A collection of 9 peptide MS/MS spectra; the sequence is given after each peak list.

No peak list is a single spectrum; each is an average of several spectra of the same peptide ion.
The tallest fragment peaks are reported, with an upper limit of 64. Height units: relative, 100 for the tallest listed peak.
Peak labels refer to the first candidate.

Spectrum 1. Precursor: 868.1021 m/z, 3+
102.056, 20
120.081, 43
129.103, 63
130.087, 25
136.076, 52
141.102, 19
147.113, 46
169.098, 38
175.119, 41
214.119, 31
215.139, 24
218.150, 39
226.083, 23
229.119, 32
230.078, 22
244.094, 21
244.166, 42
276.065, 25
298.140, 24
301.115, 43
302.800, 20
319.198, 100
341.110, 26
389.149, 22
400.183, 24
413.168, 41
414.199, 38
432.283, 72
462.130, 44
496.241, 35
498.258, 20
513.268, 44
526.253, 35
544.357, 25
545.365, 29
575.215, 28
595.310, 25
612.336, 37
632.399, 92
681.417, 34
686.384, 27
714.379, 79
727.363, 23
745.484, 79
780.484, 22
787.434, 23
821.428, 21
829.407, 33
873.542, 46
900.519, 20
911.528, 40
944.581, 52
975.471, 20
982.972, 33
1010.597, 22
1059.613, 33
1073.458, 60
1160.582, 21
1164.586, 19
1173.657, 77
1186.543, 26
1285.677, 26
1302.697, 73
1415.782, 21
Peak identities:
mz,ion
147.113,y1
218.150,y2
319.198,y3
432.283,y4
545.365,y5
632.399,y6
745.484,y7
873.542,y8
944.581,y9
1059.613,y10
214.119,b2
400.183,b4
513.268,b5
612.336,b6
727.363,b7
1073.458,b10
1186.543,b11
129.103,y1-H2O
130.087,y1-NH3
1285.677,y12-H2O
496.241,b5-NH3
595.310,b6-NH3
215.139,int IT
229.119,int DL
276.065,int C[+57.0215]D
301.115,int NGE
389.149,int C[+57.0215]DL
414.199,int NGEL
462.130,int DAC[+57.0215]D
102.056,imm. E
Assignment: VNGELVDAC[+57.0215]DLIEN[+0.9840]DAQLSIITAK
How sure: 98%
Lower-ranked matches: none close

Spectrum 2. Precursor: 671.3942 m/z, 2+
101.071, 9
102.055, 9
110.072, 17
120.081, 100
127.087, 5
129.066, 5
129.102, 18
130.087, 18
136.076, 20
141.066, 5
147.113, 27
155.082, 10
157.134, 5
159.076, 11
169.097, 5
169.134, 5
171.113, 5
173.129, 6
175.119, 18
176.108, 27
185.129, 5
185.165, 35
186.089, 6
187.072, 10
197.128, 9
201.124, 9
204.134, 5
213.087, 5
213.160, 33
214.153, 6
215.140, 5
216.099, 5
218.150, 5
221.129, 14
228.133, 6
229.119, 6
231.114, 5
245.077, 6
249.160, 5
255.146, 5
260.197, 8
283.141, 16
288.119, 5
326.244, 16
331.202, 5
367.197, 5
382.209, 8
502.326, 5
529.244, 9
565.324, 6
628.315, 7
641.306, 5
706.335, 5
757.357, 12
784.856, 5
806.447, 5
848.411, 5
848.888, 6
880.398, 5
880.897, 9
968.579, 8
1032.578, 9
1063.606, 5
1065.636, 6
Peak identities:
mz,ion
147.113,y1
260.197,y2
502.326,y4
1032.578,y9
565.324,y10++
213.160,b2
129.102,y1-H2O
130.087,y1-NH3
968.579,y9-CH4SO
1065.636,y10-CH4SO
185.165,a2
283.141,int PGQ
382.209,int PGQV
529.244,int PGQVM[+15.9949]
628.315,int PGQVM[+15.9949]V
101.071,imm. Q
102.055,imm. E
Assignment: VLPGQVM[+15.9949]VELIK
How sure: 90%
Lower-ranked matches: none close

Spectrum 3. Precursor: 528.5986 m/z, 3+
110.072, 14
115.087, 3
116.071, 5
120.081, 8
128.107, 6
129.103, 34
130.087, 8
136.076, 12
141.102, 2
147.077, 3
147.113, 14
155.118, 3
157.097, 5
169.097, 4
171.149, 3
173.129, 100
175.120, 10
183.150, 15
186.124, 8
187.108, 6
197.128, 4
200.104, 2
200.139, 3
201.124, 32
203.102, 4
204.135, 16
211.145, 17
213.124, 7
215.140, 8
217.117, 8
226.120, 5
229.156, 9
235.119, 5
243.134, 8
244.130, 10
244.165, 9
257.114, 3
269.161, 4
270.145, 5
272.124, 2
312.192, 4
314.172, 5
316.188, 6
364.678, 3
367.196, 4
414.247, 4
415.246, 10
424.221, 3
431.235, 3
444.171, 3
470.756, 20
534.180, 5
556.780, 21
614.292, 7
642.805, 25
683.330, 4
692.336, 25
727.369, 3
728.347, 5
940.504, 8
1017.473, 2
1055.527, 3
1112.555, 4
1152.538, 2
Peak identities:
mz,ion
147.113,y1
204.135,y2
367.196,y3
424.221,y4
940.504,y9
470.756,y9++
1055.527,y10
1112.555,y11
556.780,y11++
614.292,y12++
642.805,y13++
692.336,y14++
201.124,b2
129.103,y1-H2O
130.087,y1-NH3
186.124,y2-H2O
187.108,y2-NH3
683.330,y14-H2O++
173.129,a2
157.097,int VG
272.124,int VGD
120.081,imm. F
136.076,imm. Y
Assignment: TVVGDGN[+0.9840]GRVGFGYGK
How sure: 99%
Lower-ranked matches: none close

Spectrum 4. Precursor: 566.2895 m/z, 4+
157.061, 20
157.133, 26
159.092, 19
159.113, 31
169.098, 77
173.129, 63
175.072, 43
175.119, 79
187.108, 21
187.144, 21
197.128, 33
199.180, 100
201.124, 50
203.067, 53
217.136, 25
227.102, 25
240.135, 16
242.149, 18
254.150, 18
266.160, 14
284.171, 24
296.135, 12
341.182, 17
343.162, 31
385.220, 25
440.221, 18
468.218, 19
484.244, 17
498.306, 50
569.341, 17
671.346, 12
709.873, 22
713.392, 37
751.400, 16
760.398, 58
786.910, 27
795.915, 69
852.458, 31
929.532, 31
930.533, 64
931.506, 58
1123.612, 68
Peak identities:
mz,ion
284.171,y2
385.220,y3
498.306,y4
569.341,y5
713.392,y7
1123.612,y11
709.873,y14++
760.398,y15++
795.915,y16++
852.458,y17++
266.160,y2-H2O
751.400,y15-H2O++
786.910,y16-H2O++
187.108,a2
242.149,int ALG
296.135,int TGH
Assignment: VN[+0.9840]ADGTLATTGHPEALGSALTHK
How sure: 99%
Lower-ranked matches: none close

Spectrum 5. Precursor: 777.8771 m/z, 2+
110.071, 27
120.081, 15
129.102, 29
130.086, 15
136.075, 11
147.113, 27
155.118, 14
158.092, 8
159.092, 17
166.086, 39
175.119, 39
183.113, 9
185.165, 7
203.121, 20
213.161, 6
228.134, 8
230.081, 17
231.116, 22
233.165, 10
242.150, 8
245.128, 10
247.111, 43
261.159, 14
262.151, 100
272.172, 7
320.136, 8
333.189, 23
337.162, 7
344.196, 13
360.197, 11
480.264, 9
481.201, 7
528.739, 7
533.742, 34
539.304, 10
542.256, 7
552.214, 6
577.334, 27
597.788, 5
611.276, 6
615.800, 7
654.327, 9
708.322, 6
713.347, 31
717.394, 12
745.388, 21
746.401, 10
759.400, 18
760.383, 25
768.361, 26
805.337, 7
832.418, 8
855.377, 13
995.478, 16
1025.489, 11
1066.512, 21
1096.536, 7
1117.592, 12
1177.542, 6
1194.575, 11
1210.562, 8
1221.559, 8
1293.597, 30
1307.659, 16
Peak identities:
mz,ion
147.113,y1
542.256,y4
768.361,y6
855.377,y7
1025.489,y9
1096.536,y10
231.116,b2
344.196,b3
129.102,y1-H2O
130.086,y1-NH3
995.478,b10-H2O
203.121,a2
242.150,int AGL
110.071,imm. H
Assignment: VMLN[+0.9840]AGLSPEHEEK
How sure: 99%
Lower-ranked matches: none close

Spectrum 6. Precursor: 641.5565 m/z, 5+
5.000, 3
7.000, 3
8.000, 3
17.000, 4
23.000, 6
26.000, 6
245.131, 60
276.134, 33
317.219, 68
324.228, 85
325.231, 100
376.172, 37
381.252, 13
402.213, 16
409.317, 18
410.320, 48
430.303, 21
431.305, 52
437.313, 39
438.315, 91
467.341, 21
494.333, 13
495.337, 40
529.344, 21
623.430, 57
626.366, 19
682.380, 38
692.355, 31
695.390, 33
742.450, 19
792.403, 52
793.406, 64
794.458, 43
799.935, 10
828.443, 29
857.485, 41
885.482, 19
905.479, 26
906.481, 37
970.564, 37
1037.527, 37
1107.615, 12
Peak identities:
mz,ion
529.344,y4
742.450,y6
857.485,y7
970.564,y8
1107.615,y9
682.380,y12++
793.406,y22+++
626.366,b13++
Assignment: VLATEIAKPSVAAAQYNIAANHIDNVQIIR
How sure: 90%
Lower-ranked matches: none close

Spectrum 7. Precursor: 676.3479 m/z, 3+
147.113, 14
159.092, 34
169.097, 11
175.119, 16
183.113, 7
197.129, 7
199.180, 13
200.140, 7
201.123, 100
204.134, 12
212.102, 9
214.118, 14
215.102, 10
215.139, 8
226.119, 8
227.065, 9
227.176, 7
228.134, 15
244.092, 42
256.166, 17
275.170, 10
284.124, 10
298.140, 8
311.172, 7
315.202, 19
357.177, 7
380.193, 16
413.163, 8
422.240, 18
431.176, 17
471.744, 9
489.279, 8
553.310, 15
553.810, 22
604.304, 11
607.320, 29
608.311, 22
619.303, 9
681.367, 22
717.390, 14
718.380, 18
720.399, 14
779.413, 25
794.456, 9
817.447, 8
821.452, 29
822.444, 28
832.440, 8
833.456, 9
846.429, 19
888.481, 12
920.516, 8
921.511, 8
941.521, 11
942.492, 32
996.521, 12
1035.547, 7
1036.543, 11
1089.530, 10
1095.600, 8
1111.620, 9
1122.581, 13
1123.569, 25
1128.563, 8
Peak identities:
mz,ion
175.119,y1
619.303,y5
718.380,y6
817.447,y7
888.481,y8
215.102,b2
Assignment: VN[+0.9840]IEIDPQTQAVVDTVER
How sure: 90%
Lower-ranked matches: none close

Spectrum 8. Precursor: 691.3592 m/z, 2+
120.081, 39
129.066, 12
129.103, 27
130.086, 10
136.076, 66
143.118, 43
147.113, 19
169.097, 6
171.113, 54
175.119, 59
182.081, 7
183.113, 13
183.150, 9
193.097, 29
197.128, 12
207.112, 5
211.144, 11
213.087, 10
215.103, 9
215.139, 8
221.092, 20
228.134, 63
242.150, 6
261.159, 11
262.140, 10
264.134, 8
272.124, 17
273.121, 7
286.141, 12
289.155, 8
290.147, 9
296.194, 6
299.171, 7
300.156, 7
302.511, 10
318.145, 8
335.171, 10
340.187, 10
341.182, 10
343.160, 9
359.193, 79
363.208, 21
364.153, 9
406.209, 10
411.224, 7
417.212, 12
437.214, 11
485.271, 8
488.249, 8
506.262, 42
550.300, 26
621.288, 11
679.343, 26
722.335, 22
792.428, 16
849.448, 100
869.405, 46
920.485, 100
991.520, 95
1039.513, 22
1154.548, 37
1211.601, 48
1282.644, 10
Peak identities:
mz,ion
175.119,y1
290.147,y2
437.214,y3
550.300,y4
679.343,y5
792.428,y6
849.448,y7
920.485,y8
991.520,y9
1211.601,y11
1282.644,y12
171.113,b2
228.134,b3
273.121,y2-NH3
143.118,a2
129.066,int AG
193.097,int GY-CO
221.092,int GY
242.150,int AGL
261.159,int LF
300.156,int GLE
120.081,imm. F
136.076,imm. Y
Assignment: VAGYAAGLELFDR
How sure: 99%
Lower-ranked matches: none close

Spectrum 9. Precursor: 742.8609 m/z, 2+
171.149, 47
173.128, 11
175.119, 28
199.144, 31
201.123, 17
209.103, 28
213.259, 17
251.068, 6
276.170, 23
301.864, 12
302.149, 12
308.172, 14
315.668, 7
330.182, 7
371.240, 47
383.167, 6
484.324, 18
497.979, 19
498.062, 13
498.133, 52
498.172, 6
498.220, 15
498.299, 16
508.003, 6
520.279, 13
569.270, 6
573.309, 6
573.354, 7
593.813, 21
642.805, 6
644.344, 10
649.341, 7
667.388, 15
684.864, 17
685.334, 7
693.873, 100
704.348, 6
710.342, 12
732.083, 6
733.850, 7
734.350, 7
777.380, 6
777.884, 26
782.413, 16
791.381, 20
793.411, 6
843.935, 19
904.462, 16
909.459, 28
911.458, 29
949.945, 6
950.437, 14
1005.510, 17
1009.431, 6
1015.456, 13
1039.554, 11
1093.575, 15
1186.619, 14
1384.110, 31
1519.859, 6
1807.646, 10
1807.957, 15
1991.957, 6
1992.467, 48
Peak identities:
mz,ion
175.119,y1
371.240,y3
484.324,y4
1009.431,y8
569.270,y9++
642.805,y10++
201.123,b2
667.388,y6-H3PO4
782.413,y7-H3PO4
911.458,y8-H3PO4
1039.554,y9-H3PO4
520.279,y9-H3PO4++
1186.619,y10-H3PO4
593.813,y10-H3PO4++
644.344,y11-H3PO4++
330.182,b3-H2O
173.128,a2
693.873,prec-H3PO4++
733.850,prec-H2O++
734.350,prec-NH3++
Assignment: VTFKEDNS[+79.9663]LPVR
How sure: 99%
Lower-ranked matches: none close

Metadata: Taxon: Escherichia coli. For these spectra the fragmentation method was HCD.